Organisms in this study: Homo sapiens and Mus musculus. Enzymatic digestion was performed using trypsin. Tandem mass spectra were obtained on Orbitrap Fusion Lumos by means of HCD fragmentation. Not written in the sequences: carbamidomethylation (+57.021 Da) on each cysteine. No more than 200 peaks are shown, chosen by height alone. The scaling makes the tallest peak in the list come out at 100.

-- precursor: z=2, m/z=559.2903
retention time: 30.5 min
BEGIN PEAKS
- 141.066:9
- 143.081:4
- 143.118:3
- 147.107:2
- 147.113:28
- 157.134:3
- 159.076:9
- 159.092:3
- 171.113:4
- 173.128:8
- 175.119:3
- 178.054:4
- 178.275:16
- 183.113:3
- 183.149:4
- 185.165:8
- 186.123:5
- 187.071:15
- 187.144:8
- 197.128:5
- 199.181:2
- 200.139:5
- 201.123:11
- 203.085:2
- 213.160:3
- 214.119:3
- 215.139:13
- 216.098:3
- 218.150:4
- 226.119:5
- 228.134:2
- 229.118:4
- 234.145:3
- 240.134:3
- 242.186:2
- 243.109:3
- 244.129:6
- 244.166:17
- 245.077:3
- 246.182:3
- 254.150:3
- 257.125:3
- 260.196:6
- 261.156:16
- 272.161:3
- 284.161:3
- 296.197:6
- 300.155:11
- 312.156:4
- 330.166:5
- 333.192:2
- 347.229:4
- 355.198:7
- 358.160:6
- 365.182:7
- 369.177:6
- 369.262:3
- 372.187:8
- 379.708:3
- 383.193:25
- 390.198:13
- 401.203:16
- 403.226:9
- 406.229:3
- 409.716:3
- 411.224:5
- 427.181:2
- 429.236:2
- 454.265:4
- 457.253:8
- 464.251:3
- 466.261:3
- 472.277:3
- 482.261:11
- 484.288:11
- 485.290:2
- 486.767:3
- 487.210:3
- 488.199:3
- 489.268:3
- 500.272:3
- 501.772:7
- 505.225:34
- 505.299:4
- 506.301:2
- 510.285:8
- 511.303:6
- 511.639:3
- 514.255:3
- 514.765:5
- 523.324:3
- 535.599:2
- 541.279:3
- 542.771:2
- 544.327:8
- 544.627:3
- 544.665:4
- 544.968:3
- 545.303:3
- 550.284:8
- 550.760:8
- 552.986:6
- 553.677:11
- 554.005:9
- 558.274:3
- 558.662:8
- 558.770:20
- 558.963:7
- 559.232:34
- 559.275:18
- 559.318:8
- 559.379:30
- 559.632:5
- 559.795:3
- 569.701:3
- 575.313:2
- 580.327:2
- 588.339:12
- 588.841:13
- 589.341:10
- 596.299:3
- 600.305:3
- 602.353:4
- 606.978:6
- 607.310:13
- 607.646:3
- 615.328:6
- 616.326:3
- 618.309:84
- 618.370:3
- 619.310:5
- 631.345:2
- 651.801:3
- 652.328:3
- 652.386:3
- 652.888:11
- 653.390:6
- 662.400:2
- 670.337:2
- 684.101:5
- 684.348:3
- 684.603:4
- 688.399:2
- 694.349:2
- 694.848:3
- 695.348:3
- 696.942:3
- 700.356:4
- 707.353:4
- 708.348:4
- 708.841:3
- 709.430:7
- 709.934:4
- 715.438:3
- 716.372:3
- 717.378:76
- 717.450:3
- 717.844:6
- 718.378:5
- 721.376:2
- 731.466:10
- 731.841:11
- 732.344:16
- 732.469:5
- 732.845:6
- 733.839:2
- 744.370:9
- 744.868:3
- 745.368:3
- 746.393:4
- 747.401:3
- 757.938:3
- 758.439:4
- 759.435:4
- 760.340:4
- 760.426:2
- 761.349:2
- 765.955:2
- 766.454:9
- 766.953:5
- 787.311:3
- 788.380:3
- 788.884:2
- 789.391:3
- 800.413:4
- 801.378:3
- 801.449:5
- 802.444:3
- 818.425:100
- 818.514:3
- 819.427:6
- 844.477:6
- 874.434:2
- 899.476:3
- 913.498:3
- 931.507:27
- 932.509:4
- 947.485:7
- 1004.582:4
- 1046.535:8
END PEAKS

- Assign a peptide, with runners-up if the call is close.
  ADLTVLDENK, 99%

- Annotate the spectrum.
  147.113: y(1) | 159.076: a(2) | 173.128: internal TV-CO | 183.113: internal TV-H2O | 185.165: internal VL-CO | 187.071: b(2) | 187.144: internal LT-CO | 197.128: internal LT-H2O | 201.123: internal TV | 213.160: internal VL | 215.139: internal LT | 229.118: internal DL | 244.129: y(2)-NH3 | 245.077: internal DE | 261.156: y(2) | 272.161: a(3) | 300.155: b(3) | 312.156: internal DLT-H2O | 330.166: internal DLT | 358.160: internal LDE | 372.187: y(3)-H2O | 383.193: b(4)-H2O | 390.198: y(3) | 401.203: b(4) | 409.716: y(7)(2+) | 429.236: internal DLTV | 457.253: y(8)-H2O(2+) | 466.261: y(8)(2+) | 472.277: a(5) | 482.261: b(5)-H2O | 487.210: y(4)-H2O | 488.199: y(4)-NH3 | 500.272: b(5) | 505.225: y(4) | 514.765: y(9)-H2O(2+) | 550.284: prec-H2O(2+) | 600.305: y(5)-H2O | 618.309: y(5) | 619.310: y(5) isotope | 700.356: y(6)-NH3 | 717.378: y(6) | 718.378: y(6) isotope | 800.413: y(7)-H2O | 818.425: y(7) | 819.427: y(7) isotope | 913.498: y(8)-H2O | 931.507: y(8) | 932.509: y(8) isotope | 1046.535: y(9)

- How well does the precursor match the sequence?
  theoretical_mz=559.2904; error=-0.2 ppm.

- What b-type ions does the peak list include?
  b2, b3, b4 and b5.